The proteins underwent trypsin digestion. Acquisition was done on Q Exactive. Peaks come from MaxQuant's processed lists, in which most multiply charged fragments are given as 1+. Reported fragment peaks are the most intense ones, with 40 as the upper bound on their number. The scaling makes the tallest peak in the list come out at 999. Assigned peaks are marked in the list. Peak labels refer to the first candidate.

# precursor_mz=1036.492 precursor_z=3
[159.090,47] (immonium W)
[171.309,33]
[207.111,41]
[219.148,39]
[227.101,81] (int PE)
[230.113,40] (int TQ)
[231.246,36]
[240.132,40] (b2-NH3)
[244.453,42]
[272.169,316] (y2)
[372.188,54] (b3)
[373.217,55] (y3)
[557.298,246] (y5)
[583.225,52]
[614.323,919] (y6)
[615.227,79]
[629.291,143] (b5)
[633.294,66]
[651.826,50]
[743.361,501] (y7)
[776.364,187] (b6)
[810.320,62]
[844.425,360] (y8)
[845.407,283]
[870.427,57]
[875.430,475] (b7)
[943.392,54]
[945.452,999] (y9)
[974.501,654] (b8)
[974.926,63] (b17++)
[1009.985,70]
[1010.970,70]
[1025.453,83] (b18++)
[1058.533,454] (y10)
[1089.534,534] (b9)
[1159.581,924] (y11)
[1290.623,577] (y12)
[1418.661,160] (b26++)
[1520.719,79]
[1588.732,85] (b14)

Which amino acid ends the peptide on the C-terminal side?
Arginine, written R.

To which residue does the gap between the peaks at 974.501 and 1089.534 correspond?
Subtraction gives 115.033, which matches the residue mass of aspartate (D) (115.027).

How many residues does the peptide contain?
Peptide length = 28 residues.

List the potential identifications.
KQDAWFVVDPESGETQMTLTTEGPSTPR, probability 99%

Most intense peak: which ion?
It is y9 at m/z 945.452: the last 9 residues (TTEGPSTPR), charge 1+.

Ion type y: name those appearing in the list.
y2, y3, y5, y6, y7, y8, y9, y10, y11 and y12.

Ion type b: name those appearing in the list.
b3, b5, b6, b7, b8, b9, b14, b17, b18 and b26.

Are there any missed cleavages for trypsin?
Cleavage did not occur after K1; the total is 1.